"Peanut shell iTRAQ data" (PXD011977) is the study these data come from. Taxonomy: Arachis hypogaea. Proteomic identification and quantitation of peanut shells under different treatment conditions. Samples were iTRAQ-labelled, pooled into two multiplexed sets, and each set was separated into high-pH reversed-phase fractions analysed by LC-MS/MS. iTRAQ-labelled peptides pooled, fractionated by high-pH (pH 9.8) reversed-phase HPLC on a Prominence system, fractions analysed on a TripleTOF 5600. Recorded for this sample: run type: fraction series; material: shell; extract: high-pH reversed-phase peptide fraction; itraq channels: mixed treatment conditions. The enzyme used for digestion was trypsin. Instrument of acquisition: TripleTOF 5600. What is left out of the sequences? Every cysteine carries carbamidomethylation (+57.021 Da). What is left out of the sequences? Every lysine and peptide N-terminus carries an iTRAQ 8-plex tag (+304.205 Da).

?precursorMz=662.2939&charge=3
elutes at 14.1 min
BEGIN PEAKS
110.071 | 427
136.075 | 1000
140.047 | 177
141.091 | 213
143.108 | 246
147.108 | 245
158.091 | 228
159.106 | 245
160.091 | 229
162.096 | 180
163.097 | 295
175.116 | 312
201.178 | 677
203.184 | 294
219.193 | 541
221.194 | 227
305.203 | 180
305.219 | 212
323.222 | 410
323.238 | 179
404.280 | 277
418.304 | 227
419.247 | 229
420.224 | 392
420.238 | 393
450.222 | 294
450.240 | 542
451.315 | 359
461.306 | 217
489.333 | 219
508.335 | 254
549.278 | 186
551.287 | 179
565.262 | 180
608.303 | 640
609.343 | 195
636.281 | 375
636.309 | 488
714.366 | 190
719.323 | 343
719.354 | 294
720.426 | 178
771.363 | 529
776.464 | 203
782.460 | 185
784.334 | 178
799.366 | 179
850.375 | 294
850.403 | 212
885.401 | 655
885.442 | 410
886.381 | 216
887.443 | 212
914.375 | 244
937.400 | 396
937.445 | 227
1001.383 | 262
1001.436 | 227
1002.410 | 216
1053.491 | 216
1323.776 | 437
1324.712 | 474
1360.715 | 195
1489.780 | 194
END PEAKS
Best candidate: DMGYNVSMM[Oxidation]ADSTSR - 60%; or DMGYNVSM[Oxidation]MADSTSR - 40%
Observed mass: 1983.860 Da
Interpreted peaks, assuming the first:
136.075 → imm Y
158.091 → y1-NH3
175.116 → y1
420.238 → b1
450.222 → y4
551.287 → b2
565.262 → y5
608.303 → b3
771.363 → b4
850.375 → y8-CH4SO
885.401 → b5
914.375 → y8
937.400 → y9-CH4SO
1001.383 → y9
1053.491 → b7-H2O